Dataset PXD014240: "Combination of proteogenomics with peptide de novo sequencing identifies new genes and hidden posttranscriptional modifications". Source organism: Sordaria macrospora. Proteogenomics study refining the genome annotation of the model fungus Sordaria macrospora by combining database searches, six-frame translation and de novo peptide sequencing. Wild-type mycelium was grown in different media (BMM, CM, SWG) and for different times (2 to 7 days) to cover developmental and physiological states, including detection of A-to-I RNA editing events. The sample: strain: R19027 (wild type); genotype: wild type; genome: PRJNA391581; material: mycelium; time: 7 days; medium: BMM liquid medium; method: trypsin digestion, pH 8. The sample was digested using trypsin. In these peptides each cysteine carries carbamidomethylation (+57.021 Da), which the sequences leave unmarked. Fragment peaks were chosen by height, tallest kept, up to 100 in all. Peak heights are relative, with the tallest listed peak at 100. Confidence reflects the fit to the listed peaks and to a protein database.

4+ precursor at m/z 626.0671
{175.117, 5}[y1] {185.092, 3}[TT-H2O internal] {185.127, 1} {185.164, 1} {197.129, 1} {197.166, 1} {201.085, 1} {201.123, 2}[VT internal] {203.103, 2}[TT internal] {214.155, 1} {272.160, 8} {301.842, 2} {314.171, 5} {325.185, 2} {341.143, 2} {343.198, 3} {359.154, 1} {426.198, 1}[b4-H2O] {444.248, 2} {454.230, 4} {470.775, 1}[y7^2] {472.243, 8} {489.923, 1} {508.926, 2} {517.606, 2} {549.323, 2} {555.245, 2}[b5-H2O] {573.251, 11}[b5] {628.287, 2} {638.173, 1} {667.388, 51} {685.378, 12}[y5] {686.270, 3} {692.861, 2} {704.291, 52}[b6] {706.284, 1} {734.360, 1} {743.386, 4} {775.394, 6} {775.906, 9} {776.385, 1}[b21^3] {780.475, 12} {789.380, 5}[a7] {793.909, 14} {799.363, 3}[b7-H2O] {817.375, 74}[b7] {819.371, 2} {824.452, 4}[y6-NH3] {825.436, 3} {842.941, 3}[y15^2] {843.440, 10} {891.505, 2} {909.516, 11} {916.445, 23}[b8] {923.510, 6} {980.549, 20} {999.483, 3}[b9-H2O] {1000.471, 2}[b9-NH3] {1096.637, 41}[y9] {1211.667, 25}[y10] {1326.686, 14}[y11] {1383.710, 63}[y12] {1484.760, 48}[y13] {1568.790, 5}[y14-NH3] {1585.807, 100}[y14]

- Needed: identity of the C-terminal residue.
  The residue is arginine (R).

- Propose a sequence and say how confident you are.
  KGEEEMLVTTGDDGVVRPWQVR (0.99)
Likely interfering peptide: SAIAEIPANLPR/2 at m/z 626.36, with 272.160: b3; 343.198: b4; 472.243: b5; 667.388: y6; 780.475: y7; 909.516: y8; 980.549: y9